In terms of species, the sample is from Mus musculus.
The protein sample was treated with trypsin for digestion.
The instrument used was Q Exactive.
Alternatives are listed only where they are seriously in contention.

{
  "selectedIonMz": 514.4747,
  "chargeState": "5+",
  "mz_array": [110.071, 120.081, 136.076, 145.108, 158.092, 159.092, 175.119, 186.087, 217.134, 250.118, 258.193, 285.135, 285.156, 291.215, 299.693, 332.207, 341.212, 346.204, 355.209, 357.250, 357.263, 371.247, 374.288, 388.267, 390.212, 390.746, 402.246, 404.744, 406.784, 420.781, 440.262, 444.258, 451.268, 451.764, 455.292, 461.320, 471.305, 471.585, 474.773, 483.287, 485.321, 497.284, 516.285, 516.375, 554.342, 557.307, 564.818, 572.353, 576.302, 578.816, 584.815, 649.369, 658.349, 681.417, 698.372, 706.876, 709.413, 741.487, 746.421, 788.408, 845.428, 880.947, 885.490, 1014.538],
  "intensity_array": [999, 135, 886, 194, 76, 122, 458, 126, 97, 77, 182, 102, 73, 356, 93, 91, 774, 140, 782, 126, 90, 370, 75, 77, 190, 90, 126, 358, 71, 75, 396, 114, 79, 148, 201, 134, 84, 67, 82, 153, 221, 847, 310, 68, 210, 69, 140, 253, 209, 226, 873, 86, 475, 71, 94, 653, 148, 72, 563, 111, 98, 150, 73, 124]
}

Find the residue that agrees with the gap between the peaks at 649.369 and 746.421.
The separation is 97.052, consistent with proline (P) at residue mass 97.053.

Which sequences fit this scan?
[iTRAQ4plex]-LVQSHVANYPFHERPPTYLR
Posterior probability: 0.99

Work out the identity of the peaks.
H immonium: 110.071
Y immonium: 136.076
y(9)^2+: 584.815
b(8)^2+: 497.284
b(5)^2+: 355.209
y(11)^2+: 706.876
y(6): 746.421
y(10)^2+: 658.349
y(1): 175.119
b(7)^2+: 440.262
b(6)^2+: 404.744
y(8)^2+: 516.285
b(4): 572.353
b(9)^2+: 578.816
b(3): 485.321
b(4)-H2O: 554.342
y(9)-NH3^2+: 576.302
whole tag: 145.108
y(9)^3+: 390.212
b(1): 258.193
y(14)^2+: 880.947
b(5): 709.413
y(7)^2+: 451.764
b(5)-H2O^2+: 346.204
F immonium: 120.081
AN internal: 186.087
y(8)-NH3: 1014.538
y(12)^2+: 788.408
FH internal: 285.135
y(13)^2+: 845.428
b(2): 357.263
y(5): 649.369
y(3): 451.268
y(1)-NH3: 158.092
y(7)-NH3: 885.490
VAN internal: 285.156
a(5): 681.417
y(11)^3+: 471.585

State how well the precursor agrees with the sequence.
From the calculated m/z, 514.4777, an error of -5.8 ppm follows.

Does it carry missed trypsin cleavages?
Zero.

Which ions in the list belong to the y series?
y1, y3, y5, y6, y7, y8, y9, y10, y11, y12, y13 and y14.

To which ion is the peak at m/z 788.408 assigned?
m/z 788.408, ion y(12)^2+, the last 12 residues (YPFHERPPTYLR), charge 2+.